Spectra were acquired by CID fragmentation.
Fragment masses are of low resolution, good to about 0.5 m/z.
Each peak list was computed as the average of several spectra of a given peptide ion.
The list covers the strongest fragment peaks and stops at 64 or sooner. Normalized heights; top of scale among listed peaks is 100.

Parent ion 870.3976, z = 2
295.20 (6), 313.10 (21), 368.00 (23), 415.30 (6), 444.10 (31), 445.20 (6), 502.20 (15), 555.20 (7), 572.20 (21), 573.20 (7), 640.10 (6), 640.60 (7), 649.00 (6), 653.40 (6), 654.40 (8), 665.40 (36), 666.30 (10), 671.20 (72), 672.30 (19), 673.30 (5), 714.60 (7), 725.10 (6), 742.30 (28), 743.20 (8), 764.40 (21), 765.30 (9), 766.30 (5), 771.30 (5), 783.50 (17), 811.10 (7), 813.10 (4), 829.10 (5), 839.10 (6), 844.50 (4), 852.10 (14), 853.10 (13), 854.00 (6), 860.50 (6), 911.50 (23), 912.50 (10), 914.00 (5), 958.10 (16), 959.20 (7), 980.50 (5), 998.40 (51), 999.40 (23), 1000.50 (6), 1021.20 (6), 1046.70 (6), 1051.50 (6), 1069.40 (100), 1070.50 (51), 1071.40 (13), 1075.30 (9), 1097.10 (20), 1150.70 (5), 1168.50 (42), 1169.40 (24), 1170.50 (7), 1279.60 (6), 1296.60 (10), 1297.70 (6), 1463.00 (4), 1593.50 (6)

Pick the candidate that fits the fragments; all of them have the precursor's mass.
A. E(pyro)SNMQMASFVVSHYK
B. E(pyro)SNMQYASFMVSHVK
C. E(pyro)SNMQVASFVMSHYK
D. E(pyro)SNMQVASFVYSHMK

D, i.e. E(pyro)SNMQVASFVYSHMK.

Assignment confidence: 99%
Labelled peaks:
| m/z | ion |
|---|---|
| 295.20 | b3-H2O |
| 313.10 | b3 |
| 415.30 | y3 |
| 444.10 | b4 |
| 445.20 | b4 isotope |
| 502.20 | y4 |
| 555.20 | b5-NH3 |
| 572.20 | b5 |
| 573.20 | b5 isotope |
| 649.00 | y11++ |
| 665.40 | y5 |
| 666.30 | y5 isotope |
| 671.20 | b6 |
| 672.30 | b6 isotope |
| 742.30 | b7 |
| 743.20 | b7 isotope |
| 764.40 | y6 |
| 765.30 | y6 isotope |
| 771.30 | y13++ |
| 911.50 | y7 |
| 912.50 | y7 isotope |
| 980.50 | y8-H2O |
| 998.40 | y8 |
| 999.40 | y8 isotope |
| 1051.50 | y9-H2O |
| 1069.40 | y9 |
| 1070.50 | y9 isotope |
| 1168.50 | y10 |
| 1169.40 | y10 isotope |
| 1279.60 | y11-NH3 |
| 1296.60 | y11 |
| 1297.70 | y11 isotope |
| 1593.50 | b14 |